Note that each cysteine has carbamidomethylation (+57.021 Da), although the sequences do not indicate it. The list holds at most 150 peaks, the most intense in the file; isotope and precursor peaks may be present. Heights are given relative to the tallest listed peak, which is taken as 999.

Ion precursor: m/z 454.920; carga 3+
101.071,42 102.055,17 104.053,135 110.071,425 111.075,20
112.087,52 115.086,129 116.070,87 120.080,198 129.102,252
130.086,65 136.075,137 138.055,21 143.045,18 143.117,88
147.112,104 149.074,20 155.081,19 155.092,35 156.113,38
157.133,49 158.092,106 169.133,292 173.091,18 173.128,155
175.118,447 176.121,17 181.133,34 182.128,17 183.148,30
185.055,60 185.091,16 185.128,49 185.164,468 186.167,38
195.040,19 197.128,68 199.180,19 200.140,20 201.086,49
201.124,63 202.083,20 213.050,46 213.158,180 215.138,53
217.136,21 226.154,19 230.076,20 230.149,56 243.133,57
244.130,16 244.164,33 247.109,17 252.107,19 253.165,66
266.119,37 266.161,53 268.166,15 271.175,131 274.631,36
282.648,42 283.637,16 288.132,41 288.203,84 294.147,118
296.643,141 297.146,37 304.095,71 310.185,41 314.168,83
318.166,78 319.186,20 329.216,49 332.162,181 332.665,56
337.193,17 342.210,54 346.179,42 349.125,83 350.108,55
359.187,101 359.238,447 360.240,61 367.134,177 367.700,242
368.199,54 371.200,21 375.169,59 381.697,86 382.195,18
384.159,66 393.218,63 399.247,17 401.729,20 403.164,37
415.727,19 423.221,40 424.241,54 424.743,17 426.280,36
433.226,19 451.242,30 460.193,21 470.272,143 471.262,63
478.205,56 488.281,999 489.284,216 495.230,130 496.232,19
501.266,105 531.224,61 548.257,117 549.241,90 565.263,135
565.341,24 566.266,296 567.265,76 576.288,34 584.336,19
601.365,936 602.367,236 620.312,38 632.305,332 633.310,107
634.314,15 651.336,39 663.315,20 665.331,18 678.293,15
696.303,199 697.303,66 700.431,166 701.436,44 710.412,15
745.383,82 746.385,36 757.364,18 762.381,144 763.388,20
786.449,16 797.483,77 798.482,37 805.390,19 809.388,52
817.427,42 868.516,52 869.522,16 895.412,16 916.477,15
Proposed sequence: DNHKAPVIEALR
Match confidence: very high
Formula: C59H99N19O18; Calculated mass: 1361.7415 Da; Matched intensity: 61%; Cleavages seen: 10 of 11; Measured neutral mass: 1361.738 Da
Fragment annotation: 175.12 [y1] | 288.20 [y2] | 359.24 [y3] | 488.28 [y4] | 601.37 [y5] | 700.43 [y6] | 797.48 [y7] | 399.25 [y7++] | 868.52 [y8] | 230.08 [b2] | 367.13 [b3] | 495.23 [b4] | 566.27 [b5] | 283.64 [b5++] | 663.32 [b6] | 332.16 [b6++] | 762.38 [b7] | 381.70 [b7++] | 158.09 [y1-NH3] | 271.18 [y2-NH3] | 342.21 [y3-NH3] | 470.27 [y4-H2O] | 584.34 [y5-NH3] | 213.05 [b2-NH3] | 349.13 [b3-H2O] | 350.11 [b3-NH3] | 478.21 [b4-NH3] | 548.26 [b5-H2O] | 549.24 [b5-NH3] | 274.63 [b5-H2O++] | 202.08 [a2] | 157.13 [AL-CO internal] | 169.13 [PV-CO internal] | 173.09 [EA-CO internal] | 185.13 [AL internal] | 185.16 [VI-CO internal] | 197.13 [PV internal] | 200.14 [KA internal] | 201.09 [EA internal] | 213.16 [VI internal] | 215.14 [IE-CO internal] | 243.13 [IE internal] | 252.11 [NH internal] | 266.16 [HK internal] | 268.17 [APV internal] | 314.17 [IEA internal] | 451.24 [NHKA internal] | 102.06 [immonium E] | 110.07 [immonium H] | 112.09 [immonium R-NH3] | 111.08 [immonium H 13C] | 176.12 [y1 13C] | 186.17 [VI-CO internal 13C] | 332.67 [b6++ 13C] | 360.24 [y3 13C] | 382.20 [b7++ 13C] | 489.28 [y4 13C] | 496.23 [b4 13C] | 567.27 [b5 13C] | 602.37 [y5 13C] | 701.44 [y6 13C] | 763.39 [b7 13C] | 798.48 [y7 13C] | 869.52 [y8 13C]

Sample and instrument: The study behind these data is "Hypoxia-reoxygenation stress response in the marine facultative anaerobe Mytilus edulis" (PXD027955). The sample was prepared from Mytilus edulis. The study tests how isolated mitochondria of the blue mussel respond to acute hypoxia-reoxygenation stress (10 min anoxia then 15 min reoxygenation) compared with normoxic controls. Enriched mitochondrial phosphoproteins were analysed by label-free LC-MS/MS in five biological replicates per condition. The sample: material: digestive gland mitochondria; extract: phosphoprotein enrichment; treatment: hypoxia-reoxygenation (10 min anoxia, 15 min reoxygenation). Protease for the digest: trypsin. The experiment used Q Exactive as its mass spectrometer.